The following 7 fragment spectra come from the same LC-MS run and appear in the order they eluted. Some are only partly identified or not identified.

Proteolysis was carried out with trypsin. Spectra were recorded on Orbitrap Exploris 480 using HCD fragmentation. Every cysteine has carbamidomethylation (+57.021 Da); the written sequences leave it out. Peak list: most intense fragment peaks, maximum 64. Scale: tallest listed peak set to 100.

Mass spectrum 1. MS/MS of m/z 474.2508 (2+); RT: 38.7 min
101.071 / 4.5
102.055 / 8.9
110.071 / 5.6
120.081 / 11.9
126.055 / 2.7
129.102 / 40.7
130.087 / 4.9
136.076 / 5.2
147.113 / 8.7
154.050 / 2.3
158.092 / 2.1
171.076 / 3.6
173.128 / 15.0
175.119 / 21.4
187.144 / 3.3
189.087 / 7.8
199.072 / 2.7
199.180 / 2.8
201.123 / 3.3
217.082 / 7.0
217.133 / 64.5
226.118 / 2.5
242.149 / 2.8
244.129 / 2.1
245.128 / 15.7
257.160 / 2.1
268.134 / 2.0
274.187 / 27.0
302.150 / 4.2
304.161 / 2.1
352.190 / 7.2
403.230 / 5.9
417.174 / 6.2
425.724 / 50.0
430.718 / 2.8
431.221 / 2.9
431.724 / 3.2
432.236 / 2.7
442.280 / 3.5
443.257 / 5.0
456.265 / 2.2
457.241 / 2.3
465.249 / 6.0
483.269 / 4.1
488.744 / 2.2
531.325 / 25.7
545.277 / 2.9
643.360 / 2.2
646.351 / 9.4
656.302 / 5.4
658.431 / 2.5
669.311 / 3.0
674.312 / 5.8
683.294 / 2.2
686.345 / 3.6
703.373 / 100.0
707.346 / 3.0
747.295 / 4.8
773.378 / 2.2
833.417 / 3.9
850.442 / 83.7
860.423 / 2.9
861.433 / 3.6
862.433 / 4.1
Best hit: PFGDKEVR
Probability correct: 0.99
Modified residues: none; Calculated mass: 946.4872 Da; Bond coverage: 7 of 7
Peaks accounted for: 703.37 y6, 850.44 y7, 217.13 a2, 425.72 y7^2+, 274.19 y2, 531.33 y4, 175.12 y1, 245.13 b2, 120.08 immonium F, 646.35 y5, 102.06 immonium E, 352.19 y6^2+, 417.17 b4, 465.25 p-18^2+, 403.23 y3, 674.31 b6, 656.30 b6-18, 302.15 b3, 833.42 y7-17, 686.35 y6-17, 773.38 b7, 158.09 y1-17, 257.16 y2-17, 244.13 int. DK

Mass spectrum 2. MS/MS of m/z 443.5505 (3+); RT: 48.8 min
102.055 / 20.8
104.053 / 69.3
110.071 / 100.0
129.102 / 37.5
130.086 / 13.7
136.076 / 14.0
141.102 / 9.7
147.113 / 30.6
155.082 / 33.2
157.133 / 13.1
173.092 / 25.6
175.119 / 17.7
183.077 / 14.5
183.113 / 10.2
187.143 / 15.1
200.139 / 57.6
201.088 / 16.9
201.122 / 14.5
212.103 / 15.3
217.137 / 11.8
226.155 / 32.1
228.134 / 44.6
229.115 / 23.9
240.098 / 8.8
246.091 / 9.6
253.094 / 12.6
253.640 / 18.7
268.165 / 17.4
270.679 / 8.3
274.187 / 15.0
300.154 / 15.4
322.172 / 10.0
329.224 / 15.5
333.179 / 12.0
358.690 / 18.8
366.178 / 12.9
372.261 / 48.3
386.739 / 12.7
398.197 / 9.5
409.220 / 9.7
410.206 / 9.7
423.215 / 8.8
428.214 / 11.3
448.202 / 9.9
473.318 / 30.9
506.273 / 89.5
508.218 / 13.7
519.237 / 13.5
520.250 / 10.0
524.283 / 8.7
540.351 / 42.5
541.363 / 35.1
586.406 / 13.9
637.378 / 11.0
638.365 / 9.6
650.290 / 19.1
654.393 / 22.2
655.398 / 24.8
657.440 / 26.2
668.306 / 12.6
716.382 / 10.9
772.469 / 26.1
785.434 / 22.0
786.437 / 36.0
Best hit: QE(-h2o)MLTTHPSFR
Probability correct: 0.65
Close rivals: QEMLT(-h2o)THPSFR - 0.10; QEMLTT(-h2o)HPSFR - 0.10; none of these - 0.15
Too few site-determining ions to place the modification firmly.
Peaks accounted for for the first candidate: 110.07 immonium H, 506.27 y4, 104.05 immonium M, 253.64 y4^2+, 175.12 y1, 212.10 a2, 668.31 b6-18, 322.17 y5^2+, 409.22 y3, 240.10 b2, 423.22 y7^2+

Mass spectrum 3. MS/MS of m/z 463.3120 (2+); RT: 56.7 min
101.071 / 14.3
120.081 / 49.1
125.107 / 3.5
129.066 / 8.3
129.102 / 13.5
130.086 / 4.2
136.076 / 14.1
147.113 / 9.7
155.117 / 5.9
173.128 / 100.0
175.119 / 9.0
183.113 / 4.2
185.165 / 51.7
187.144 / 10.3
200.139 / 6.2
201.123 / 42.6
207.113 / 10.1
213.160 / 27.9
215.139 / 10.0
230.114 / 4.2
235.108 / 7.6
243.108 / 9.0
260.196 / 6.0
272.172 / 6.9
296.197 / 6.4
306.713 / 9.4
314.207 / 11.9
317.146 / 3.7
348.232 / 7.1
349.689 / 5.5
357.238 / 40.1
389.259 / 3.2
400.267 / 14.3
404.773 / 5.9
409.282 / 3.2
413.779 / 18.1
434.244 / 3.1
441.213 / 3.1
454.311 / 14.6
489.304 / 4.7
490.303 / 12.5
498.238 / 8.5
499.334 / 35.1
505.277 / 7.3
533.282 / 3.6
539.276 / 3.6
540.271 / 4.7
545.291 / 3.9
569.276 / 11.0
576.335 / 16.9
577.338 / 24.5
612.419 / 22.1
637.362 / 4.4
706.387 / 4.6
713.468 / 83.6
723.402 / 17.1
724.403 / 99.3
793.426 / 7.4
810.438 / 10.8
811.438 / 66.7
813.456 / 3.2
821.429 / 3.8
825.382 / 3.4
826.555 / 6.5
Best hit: VLTLVKPR
Probability correct: 0.99
Modified residues: none; Calculated mass: 924.6120 Da; Bond coverage: 7 of 7
Peaks accounted for: 713.47 y6, 185.17 a2, 357.24 y6^2+, 499.33 y4, 213.16 b2, 612.42 y5, 413.78 y7^2+, 454.31 p-18^2+, 400.27 y3, 314.21 b3, 306.71 y5^2+, 175.12 y1, 348.23 y6-18^2+, 272.17 y2, 826.56 y7, 296.20 b3-18, 404.77 y7-18^2+, 409.28 b4-18

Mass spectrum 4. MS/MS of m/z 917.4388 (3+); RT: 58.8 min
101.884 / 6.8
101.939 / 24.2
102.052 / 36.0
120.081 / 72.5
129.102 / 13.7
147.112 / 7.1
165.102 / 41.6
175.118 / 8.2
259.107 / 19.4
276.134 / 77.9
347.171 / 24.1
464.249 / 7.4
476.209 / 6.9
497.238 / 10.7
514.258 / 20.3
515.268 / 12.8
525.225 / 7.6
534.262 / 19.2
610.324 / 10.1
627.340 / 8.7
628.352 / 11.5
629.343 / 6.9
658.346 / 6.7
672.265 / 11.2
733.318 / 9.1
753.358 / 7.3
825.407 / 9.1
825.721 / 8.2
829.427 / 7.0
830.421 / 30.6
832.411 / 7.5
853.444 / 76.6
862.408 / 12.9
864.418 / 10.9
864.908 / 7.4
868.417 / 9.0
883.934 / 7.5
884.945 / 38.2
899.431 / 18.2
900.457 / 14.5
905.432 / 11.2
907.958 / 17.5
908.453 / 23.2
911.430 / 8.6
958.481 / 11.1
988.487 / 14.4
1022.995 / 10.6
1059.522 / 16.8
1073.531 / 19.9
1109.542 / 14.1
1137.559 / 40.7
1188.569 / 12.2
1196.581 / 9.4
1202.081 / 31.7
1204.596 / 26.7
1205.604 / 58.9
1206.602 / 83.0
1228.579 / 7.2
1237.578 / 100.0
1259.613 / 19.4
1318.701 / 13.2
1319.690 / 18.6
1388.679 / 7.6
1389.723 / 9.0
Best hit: FQAEGATEEEAKAKAEAASPLMNEAR picked at isotope +1
Probability correct: 0.99
Modified residues: none; Calculated mass: 2748.3025 Da; Bond coverage: 13 of 25
Peaks accounted for: 1237.58 y24^2+, 276.13 b2, 120.08 immonium F, 1137.56 y22^2+, 884.95 y17-18^2+, 1202.08 y23^2+, 830.42 y7, 347.17 b3, 1073.53 y20^2+, 259.11 b2-17, 1259.61 y12, 899.43 y8-18, 1059.52 y10, 988.49 y9, 1188.57 y11, 958.48 y18^2+, 1023.00 y19^2+, 911.43 p-17^3+, 175.12 y1, 1228.58 y24-18^2+, 829.43 y16^2+, 476.21 b4

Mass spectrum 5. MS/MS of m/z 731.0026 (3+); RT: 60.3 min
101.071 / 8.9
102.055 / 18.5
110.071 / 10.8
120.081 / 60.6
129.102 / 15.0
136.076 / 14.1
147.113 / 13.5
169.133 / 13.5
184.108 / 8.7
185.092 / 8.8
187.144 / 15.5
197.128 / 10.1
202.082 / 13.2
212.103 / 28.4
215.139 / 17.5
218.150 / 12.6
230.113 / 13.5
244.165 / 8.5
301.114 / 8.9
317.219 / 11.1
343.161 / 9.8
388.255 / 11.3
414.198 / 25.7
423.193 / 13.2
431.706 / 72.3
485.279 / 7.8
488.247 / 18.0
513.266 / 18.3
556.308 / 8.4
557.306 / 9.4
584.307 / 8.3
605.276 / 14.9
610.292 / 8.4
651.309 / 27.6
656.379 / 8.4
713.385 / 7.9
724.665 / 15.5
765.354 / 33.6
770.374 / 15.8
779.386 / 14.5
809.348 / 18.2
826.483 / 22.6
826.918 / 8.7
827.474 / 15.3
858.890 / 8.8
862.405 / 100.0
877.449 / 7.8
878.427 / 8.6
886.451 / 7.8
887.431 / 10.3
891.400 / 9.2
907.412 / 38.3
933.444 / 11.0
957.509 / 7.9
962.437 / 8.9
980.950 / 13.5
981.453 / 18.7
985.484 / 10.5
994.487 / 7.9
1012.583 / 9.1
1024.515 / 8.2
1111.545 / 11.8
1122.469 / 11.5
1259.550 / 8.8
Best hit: QTFPVLNMHCAGCANNVEK picked at isotope +1
Probability correct: 0.99
Modified residues: only the fixed ones; Calculated mass: 2188.9816 Da; Bond coverage: 8 of 18
Peaks accounted for: 120.08 immonium F, 907.41 y16^2+, 212.10 b2-18, 981.45 y17^2+ isotope, 102.06 immonium E, 809.35 y14^2+, 724.67 p-18^3+, 129.10 y1-18, 605.28 y16^3+, 230.11 b2, 147.11 y1, 980.95 y17^2+, 1122.47 y10, 110.07 immonium H, 343.16 int. NVE, 891.40 y8, 962.44 y9, 101.07 a1, 858.89 y15^2+

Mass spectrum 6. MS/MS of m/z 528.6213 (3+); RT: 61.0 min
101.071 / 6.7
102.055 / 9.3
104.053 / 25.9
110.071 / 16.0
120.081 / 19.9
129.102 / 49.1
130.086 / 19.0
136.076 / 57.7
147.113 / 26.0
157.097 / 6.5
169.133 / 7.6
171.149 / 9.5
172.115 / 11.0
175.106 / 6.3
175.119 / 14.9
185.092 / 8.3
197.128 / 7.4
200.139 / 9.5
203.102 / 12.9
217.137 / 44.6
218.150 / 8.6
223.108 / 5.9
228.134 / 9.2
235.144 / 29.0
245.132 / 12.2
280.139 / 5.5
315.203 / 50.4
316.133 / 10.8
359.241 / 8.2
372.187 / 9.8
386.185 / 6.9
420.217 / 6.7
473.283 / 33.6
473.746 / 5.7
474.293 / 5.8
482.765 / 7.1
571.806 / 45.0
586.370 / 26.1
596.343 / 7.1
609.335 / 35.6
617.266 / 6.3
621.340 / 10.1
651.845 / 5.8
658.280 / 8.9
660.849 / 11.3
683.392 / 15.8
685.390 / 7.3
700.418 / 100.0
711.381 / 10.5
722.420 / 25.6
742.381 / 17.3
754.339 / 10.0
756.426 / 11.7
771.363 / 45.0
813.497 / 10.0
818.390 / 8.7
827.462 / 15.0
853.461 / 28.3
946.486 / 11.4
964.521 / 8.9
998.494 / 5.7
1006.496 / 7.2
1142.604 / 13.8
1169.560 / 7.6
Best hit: LKDN(deam)GGNAINLNALR
Probability correct: 0.75
Close rivals: LKDNGGN(deam)AINLNALR - 0.05; none of these - 0.20
Too few site-determining ions to place the modification firmly.
Peaks accounted for for the first candidate: 700.42 y6, 771.36 b8, 473.28 y4, 586.37 y5, 683.39 y6-17, 175.12 y1, 813.50 y7, 754.34 b8-17, 359.24 y3, 386.19 b8^2+, 998.49 b10

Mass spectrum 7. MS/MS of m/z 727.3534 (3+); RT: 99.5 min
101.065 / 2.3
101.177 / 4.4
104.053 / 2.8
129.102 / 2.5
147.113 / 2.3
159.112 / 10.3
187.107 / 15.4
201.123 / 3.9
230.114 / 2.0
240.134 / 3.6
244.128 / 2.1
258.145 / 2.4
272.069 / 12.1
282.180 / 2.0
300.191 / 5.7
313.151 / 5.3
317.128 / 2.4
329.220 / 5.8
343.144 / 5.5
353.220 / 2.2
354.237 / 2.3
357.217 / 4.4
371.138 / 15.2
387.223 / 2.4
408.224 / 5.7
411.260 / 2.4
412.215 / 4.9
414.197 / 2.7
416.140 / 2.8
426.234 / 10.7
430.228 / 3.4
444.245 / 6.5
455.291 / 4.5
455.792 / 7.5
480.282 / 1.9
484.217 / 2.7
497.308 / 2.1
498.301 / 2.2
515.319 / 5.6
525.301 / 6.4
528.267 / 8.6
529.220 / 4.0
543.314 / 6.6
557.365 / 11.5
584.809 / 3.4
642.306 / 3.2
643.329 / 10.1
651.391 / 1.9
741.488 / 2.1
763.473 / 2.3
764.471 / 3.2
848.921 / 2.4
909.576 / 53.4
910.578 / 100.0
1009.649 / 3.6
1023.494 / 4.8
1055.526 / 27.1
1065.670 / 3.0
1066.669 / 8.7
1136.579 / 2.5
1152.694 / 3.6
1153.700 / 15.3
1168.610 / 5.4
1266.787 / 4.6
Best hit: CQ(-nh3)VLDGGGEILPSEVPHFSR
Probability correct: 0.40
Close rivals: none of these - 0.60
Peaks accounted for: 1055.53 y9, 371.14 b3, 272.07 b2, 643.33 y5, 528.27 y9^2+, 343.14 a3, 1168.61 y10, 584.81 y10^2+, 484.22 b4, 848.92 y16^2+